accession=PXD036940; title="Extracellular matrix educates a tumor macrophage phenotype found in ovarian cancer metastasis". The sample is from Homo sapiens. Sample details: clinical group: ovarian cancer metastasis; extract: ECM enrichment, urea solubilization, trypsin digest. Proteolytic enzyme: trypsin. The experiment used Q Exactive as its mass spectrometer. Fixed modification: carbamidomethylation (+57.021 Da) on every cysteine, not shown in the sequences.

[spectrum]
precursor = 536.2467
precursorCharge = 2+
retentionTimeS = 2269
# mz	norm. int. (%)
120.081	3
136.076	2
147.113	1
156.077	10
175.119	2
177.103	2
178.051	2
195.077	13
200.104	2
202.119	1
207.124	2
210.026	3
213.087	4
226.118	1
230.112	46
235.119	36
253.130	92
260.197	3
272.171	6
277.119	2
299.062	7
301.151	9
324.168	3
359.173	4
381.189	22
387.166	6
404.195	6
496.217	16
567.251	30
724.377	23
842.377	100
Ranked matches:
1) TQAGFADGAPH (0.99)
Mods: none; Chemical formula: C46H66N14O16; Calculated mass: 1070.4781 Da; Matched intensity: 83%; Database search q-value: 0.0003; Protein: Laminin subunit alpha-5 (LAMA5, O15230); Location: 3192-3202; Organism: Homo sapiens; Measured neutral mass: 1070.479 Da; Peptide ends: one end was not made by the enzyme; Residues the ladder does not order: T1-Q2, G4-F5
Identified fragments: 156.077 -> y1; 253.130 -> y2; 324.168 -> y3; 381.189 -> y4; 496.217 -> y5; 567.251 -> y6; 842.377 -> y9; 230.112 -> b2; 301.151 -> b3; 235.119 -> y2-18; 213.087 -> b2-17; 202.119 -> a2; 200.104 -> int. QA; 226.118 -> int. GAP; 404.195 -> int. QAGF; 120.081 -> immonium F